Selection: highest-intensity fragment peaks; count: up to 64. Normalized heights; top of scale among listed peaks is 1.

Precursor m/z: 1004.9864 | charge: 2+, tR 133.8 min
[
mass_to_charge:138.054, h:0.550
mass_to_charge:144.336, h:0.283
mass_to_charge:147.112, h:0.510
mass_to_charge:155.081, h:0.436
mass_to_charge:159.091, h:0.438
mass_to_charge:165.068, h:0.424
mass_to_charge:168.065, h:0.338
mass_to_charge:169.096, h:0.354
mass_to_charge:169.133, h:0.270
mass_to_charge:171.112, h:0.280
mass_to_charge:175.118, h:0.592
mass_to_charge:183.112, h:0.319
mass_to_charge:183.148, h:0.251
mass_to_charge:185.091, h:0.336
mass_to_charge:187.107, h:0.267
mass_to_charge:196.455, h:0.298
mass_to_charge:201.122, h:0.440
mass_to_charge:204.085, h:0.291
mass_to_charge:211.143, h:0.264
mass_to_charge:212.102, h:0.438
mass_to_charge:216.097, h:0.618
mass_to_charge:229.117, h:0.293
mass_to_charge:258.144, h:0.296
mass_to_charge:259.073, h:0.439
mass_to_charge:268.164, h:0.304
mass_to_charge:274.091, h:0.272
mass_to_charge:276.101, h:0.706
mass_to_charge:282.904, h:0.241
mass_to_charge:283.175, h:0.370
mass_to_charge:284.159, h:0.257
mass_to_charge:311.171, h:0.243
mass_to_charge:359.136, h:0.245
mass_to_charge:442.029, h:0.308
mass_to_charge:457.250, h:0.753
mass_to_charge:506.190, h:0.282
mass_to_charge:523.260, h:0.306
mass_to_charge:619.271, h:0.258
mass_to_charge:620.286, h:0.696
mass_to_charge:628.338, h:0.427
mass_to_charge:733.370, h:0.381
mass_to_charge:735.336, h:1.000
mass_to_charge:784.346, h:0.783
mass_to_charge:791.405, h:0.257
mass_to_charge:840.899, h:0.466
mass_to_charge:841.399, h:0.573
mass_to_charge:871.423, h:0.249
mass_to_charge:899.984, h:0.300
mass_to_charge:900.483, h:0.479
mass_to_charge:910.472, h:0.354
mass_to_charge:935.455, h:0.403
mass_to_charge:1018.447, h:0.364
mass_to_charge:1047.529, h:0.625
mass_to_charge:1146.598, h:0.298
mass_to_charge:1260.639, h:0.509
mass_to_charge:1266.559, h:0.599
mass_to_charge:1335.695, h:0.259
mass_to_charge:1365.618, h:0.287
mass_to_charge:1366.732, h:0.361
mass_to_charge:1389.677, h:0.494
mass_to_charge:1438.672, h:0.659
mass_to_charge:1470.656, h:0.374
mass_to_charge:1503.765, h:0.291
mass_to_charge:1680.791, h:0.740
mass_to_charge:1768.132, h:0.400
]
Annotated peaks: 175.118 [y1 +R] | 784.346 [y6] | 1018.447 [y8 +SF] | 1266.559 [y10 +TF] | 1470.656 [y12 +GF] | 1680.791 [y14 +PL] | 840.899 [y14(2+)] | 216.097 [b3 +GAS] | 311.171 [b4-H2O] | 841.399 [y14(2+) iso1]
ID: GASLPLGFTFSFPC[Carbamidomethyl]HQSR
Match confidence: 90%
Elemental formula: C91H133N25O25S; Calculated monoisotopic mass: 2007.9625 Da; Error: -2.1 ppm; Explained intensity: 20%; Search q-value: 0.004; Measured neutral mass: 2007.958 Da

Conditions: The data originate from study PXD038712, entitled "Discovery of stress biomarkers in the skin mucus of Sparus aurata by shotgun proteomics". Sampled organism(s): Sparus aurata. The sample: material: skin mucus; treatment: hypoxia. Peptides were generated by digestion with trypsin. Note that the instrument was Q Exactive.